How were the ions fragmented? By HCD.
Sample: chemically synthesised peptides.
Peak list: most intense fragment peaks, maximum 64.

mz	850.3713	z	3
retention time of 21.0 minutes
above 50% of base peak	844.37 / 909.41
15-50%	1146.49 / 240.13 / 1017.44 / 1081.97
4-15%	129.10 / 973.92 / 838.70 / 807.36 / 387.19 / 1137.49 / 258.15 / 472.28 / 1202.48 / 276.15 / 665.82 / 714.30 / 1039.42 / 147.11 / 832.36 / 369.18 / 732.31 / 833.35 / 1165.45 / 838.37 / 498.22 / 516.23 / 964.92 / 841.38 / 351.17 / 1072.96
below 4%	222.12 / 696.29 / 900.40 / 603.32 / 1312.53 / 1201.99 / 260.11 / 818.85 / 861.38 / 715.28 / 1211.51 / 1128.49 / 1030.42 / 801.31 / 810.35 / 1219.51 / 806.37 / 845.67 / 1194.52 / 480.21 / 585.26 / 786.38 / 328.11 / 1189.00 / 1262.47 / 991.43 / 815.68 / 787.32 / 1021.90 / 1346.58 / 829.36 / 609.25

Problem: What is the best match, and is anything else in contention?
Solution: {"EKEESEPTC(cam)EPSREEEMPVEK": "very high, 99%"}

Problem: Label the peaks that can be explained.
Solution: 147.11 -> y1, 276.15 -> y2, 472.28 -> y4, 603.32 -> y5, 665.82 -> y11^2, 810.35 -> y13^2, 909.41 -> y15^2, 973.92 -> y16^2, 1017.44 -> y17^2, 1081.97 -> y18^2, 1146.49 -> y19^2, 807.36 -> y20^3, 258.15 -> b2, 387.19 -> b3, 516.23 -> b4, 732.31 -> b6, 829.36 -> b7, 1039.42 -> b17^2, 1137.49 -> b19^2, 1201.99 -> b20^2, 129.10 -> y1-H2O, 900.40 -> y15-H2O^2, 964.92 -> y16-H2O^2, 1072.96 -> y18-H2O^2, 240.13 -> b2-H2O, 369.18 -> b3-H2O, 498.22 -> b4-H2O, 585.26 -> b5-H2O, 714.30 -> b6-H2O, 715.28 -> b6-NH3, 1030.42 -> b17-H2O^2, 1128.49 -> b19-H2O^2, 844.37 -> p-H2O^3